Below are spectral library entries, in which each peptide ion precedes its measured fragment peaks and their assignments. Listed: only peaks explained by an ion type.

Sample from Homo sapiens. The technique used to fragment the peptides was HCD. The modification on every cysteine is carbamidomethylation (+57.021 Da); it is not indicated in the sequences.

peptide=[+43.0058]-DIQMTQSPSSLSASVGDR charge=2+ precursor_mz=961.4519
(101.071, 22)[imm. Q] (175.119, 30)[y1] (201.124, 39)[int SL] (216.098, 3)[int QS] (230.114, 4)[int TQ]
(272.124, 9)[b2] (317.146, 3)[int TQS] (330.141, 3)[y3-NH3] (347.168, 21)[y3] (446.236, 7)[y4]
(503.229, 3)[a4] (531.224, 18)[b4] (533.268, 15)[y5] (604.306, 11)[y6] (614.262, 9)[b5-H2O]
(632.271, 6)[b5] (691.339, 24)[y7] (742.321, 3)[b6-H2O] (804.423, 7)[y8] (847.364, 4)[b7]
(891.454, 9)[y9] (978.486, 8)[y10] (1057.530, 6)[y11-H2O] (1058.527, 6)[y11-H2O+i] (1075.539, 100)[y11]
(1144.558, 5)[y12-H2O] (1162.571, 56)[y12] (1272.618, 4)[y13-H2O] (1273.609, 11)[y13-NH3] (1290.628, 20)[y13]
(1291.631, 22)[y13+i] (1373.671, 4)[y14-H2O] (1374.666, 4)[y14-H2O+i] (1391.676, 26)[y14] (1392.679, 32)[y14+i]
Confidence: 0.99

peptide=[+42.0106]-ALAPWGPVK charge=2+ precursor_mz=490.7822
(129.102, 7)[y1-H2O] (130.086, 2)[y1-NH3] (147.113, 9)[y1] (155.081, 2)[int GP] (157.133, 4)[int LA-CO]
(159.091, 4)[imm. W] (185.128, 3)[int LA] (199.144, 2)[a2] (227.139, 89)[b2] (256.144, 3)[int PW-CO]
(284.139, 4)[int PW] (298.175, 12)[b3] (341.162, 2)[int PWG] (342.197, 33)[y6^2] (343.234, 10)[y3]
(400.256, 32)[y4] (537.283, 9)[int PWGPV] (586.334, 11)[y5] (683.387, 100)[y6] (754.427, 23)[y7]
Confidence: 0.99

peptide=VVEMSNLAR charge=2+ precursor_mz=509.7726
(158.093, 4)[y1-NH3] (171.150, 88)[a2] (175.119, 21)[y1] (199.145, 28)[b2] (201.124, 19)[int VE-CO]
(202.083, 4)[int SN] (228.135, 2)[int NL] (229.120, 5)[int VE] (246.157, 10)[y2] (328.189, 6)[b3]
(342.212, 2)[y3-NH3] (359.240, 6)[y3] (473.285, 7)[y4] (543.291, 5)[y5-NH3] (560.316, 30)[y5]
(673.349, 3)[y6-H2O] (691.357, 46)[y6] (802.389, 13)[y7-H2O] (820.400, 100)[y7] (919.468, 10)[y8]
Confidence: 0.99

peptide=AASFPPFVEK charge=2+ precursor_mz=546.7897
(115.087, 13)[a2] (120.081, 20)[imm. F] (129.102, 11)[y1-H2O] (130.087, 2)[y1-NH3] (143.082, 16)[b2]
(147.113, 6)[y1] (207.113, 19)[int SF-CO] (212.103, 13)[b3-H2O] (217.098, 1)[int SF-H2O] (217.134, 3)[int FP-CO]
(230.114, 12)[b3] (235.107, 3)[int SF] (245.129, 5)[int FP] (258.144, 1)[y2-H2O] (310.177, 1)[y5^2]
(342.180, 1)[int FPP] (358.702, 27)[y6^2] (359.169, 4)[b4-H2O] (375.223, 2)[y3] (441.250, 5)[int PPFV]
(466.746, 3)[y8-H2O^2] (502.264, 1)[y9-H2O^2] (522.298, 1)[y4] (570.291, 7)[int PPFVE] (619.346, 15)[y5]
(698.384, 7)[y6-H2O] (716.397, 100)[y6] (863.468, 8)[y7] (950.500, 13)[y8]
Confidence: 0.99